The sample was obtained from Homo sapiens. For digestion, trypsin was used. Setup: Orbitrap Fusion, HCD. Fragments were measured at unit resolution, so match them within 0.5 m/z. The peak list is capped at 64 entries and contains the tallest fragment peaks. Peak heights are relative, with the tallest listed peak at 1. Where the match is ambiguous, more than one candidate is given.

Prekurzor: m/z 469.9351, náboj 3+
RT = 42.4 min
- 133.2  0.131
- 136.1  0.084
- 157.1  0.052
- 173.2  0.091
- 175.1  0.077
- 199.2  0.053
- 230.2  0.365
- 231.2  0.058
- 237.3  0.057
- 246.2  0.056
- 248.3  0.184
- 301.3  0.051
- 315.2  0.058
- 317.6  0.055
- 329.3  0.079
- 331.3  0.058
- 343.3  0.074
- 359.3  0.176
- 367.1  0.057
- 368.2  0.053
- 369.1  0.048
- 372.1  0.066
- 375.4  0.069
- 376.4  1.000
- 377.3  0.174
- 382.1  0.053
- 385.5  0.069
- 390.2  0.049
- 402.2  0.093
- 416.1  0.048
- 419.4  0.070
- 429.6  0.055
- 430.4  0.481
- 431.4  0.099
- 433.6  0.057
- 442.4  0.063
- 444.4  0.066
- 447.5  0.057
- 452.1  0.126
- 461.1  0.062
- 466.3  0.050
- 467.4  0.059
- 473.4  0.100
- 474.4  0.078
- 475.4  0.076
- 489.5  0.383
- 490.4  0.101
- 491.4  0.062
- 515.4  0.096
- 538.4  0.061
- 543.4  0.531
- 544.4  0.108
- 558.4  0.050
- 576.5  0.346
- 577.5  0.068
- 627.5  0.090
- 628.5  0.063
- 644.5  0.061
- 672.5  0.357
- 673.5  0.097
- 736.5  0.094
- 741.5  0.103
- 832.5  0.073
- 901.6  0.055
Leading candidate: [TMT6plex]-EALEC[Carbamidomethyl]SLK[TMT6plex]
Reliability: high
Modifications: a TMT 6/10/11-plex tag on the N-terminus, carbamidomethylation on C5 and a TMT 6/10/11-plex tag on K8; Chemical formula: C55[13C]8H108N12[15N]2O19S; Calculated monoisotopic mass: 1406.7845 Da; Precursor error: -0.7 ppm; Bonds covered: 7 of 7; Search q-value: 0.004; Protein's organism: Homo sapiens; Precursor neutral mass: 1406.783 Da
Peak annotations: {"376.4": "y1", "489.5": "y2", "576.5": "y3", "736.5": "y4", "359.3": "b1", "430.4": "b2", "543.4": "b3", "672.5": "b4", "832.5": "b5", "558.4": "y3-H2O", "331.3": "a1", "515.4": "a3", "377.3": "y1 isotope", "431.4": "b2 isotope", "490.4": "y2 isotope", "544.4": "b3 isotope", "577.5": "y3 isotope", "673.5": "b4 isotope"}